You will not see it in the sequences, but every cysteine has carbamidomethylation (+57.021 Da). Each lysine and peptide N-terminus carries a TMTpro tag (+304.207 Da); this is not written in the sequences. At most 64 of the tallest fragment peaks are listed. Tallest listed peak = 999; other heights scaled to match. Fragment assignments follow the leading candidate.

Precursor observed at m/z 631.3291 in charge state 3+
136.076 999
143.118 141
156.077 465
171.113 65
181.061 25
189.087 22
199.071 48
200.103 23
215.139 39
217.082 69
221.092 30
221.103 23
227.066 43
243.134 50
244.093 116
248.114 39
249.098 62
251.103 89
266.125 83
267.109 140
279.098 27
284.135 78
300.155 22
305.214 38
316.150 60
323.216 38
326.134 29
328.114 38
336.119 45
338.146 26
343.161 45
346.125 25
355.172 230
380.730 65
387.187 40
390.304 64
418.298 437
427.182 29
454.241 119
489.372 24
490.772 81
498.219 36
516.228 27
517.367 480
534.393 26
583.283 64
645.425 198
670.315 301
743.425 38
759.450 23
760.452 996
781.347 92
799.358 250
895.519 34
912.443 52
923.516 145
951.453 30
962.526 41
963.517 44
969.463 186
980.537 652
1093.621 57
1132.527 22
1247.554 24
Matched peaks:
  136.08 imm. Y
  143.12 internal GL-CO
  156.08 y1
  171.11 internal GL
  189.09 internal ES-CO
  199.07 internal ES-H2O
  200.10 internal AQ
  215.14 internal LE-CO
  217.08 internal ES
  221.09 internal YG
  243.13 internal LE
  244.09 internal QD
  251.10 internal DY-CO
  266.13 y2-H2O
  267.11 y2-NH3
  279.10 internal DY
  284.14 y2
  300.16 internal GLE
  305.21 whole tag
  316.15 internal SEV
  328.11 internal ESE-H2O
  336.12 internal DYG
  338.15 y3-NH3
  343.16 internal VQD
  346.13 internal ESE
  355.17 y3
  387.19 internal GLES
  390.30 a1
  418.30 b1
  454.24 y4
  489.37 a2
  517.37 b2
  583.28 y5
  645.43 b3
  670.32 y6
  743.43 b4-NH3
  760.45 b4
  781.35 y7-H2O
  799.36 y7
  895.52 a5
  912.44 y8
  923.52 b5
  951.45 y9-H2O
  962.53 b6-H2O
  963.52 b6-NH3
  969.46 y9
  980.54 b6
  1093.62 b7
  1132.53 y10
  1247.55 y11
Proposed peptide: LVQDYGLESEVAQH
How sure: 0.99
Modifications: only the fixed ones; Theoretical neutral mass: 1890.9648 Da; Error: +0.4 ppm; Matched intensity: 93%; Bond coverage: 13 of 13; Source protein: Glycerol-3-phosphate dehydrogenase, mitochondrial (Gpd2, Q64521); Neutral mass: 1890.965 Da; Order taken from the database: none

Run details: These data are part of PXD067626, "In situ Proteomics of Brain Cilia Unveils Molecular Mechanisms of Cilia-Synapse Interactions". Organism: Mus musculus. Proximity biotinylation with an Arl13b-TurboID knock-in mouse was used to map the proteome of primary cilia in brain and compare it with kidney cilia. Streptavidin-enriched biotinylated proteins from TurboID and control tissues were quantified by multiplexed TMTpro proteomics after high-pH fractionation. Sample details: extract: streptavidin-enriched biotinylated proteins; fraction: fraction 3. Proteolysis was carried out with trypsin. MS/MS fragmentation: HCD.